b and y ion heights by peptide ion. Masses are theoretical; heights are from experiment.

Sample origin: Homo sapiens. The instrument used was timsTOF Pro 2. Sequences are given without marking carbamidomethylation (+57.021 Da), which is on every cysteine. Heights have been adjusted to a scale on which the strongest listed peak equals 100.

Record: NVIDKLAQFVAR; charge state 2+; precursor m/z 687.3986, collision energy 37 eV
m/z 327.203 I 22 b3
m/z 492.293 I 20 y4
m/z 620.352 I 63 y5
m/z 683.409 I 53 b6
m/z 691.389 I 80 y6
m/z 754.446 I 20 b7
m/z 804.473 I 61 y7
m/z 932.568 I 71 y8
m/z 1047.595 I 24 y9
m/z 1160.679 I 100 y10

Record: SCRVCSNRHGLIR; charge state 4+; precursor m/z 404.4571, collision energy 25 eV
m/z 288.203 I 47 y2
m/z 298.187 I 76 y5^2
m/z 376.238 I 23 y6^2
m/z 401.287 I 67 y3
m/z 404.171 I 74 b3
m/z 433.259 I 100 y7^2
m/z 458.309 I 90 y4
m/z 476.775 I 77 y8^2
m/z 503.239 I 47 b4
m/z 510.727 I 29 b8^2
m/z 556.791 I 42 y9^2
m/z 595.367 I 52 y5
m/z 606.325 I 90 y10^2
m/z 607.767 I 10 b10^2
m/z 663.270 I 50 b5

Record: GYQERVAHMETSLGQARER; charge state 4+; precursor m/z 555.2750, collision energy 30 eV
m/z 266.154 I 55 y4^2
m/z 304.162 I 70 y2
m/z 458.752 I 98 y8^2
m/z 471.233 I 55 b8^2
m/z 509.275 I 45 y9^2
m/z 573.797 I 26 y10^2
m/z 601.275 I 28 b10^2
m/z 634.294 I 100 b5
m/z 639.317 I 62 y11^2
m/z 733.363 I 54 b6
m/z 743.365 I 52 y13^2
m/z 804.400 I 56 b7
m/z 941.459 I 13 b8
m/z 1022.487 I 25 b18^2

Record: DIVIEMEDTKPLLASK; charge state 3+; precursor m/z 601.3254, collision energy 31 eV
m/z 229.118 I 76 b2
m/z 305.182 I 41 y3
m/z 551.311 I 86 y10^2
m/z 616.831 I 47 y11^2
m/z 628.403 I 66 y6
m/z 681.353 I 76 y12^2
m/z 737.895 I 98 y13^2
m/z 787.429 I 100 y14^2
m/z 857.545 I 40 y8
m/z 1101.615 I 19 y10
m/z 1232.656 I 43 y11
m/z 1361.698 I 19 y12

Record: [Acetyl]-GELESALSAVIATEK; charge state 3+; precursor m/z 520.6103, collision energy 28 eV
m/z 377.203 I 19 y3
m/z 448.240 I 100 y4
m/z 545.311 I 28 y11^2
m/z 561.324 I 45 y5
m/z 660.393 I 28 y6
m/z 900.431 I 33 b9

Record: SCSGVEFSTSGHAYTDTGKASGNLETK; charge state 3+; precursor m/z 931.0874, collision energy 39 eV
m/z 491.192 I 48 b5
m/z 553.296 I 24 y11^2
m/z 661.333 I 30 y13^2
m/z 748.384 I 25 y7
m/z 767.303 I 10 b7
m/z 819.421 I 23 y8
m/z 875.424 I 28 y17^2
m/z 918.940 I 11 y18^2
m/z 1012.980 I 60 y20^2
m/z 1086.514 I 59 y21^2
m/z 1105.585 I 36 y11
m/z 1151.035 I 80 y22^2
m/z 1151.487 I 100 b23^2
m/z 1229.080 I 53 y24^2
m/z 1272.551 I 12 b25^2
m/z 1272.596 I 23 y25^2

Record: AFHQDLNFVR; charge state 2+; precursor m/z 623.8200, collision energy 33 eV
m/z 356.172 I 77 b3
m/z 421.256 I 68 y3
m/z 535.299 I 75 y4
m/z 599.257 I 20 b5
m/z 648.383 I 100 y5
m/z 712.341 I 65 b6
m/z 763.410 I 40 y6
m/z 891.468 I 52 y7
m/z 973.453 I 66 b8
m/z 1028.527 I 75 y8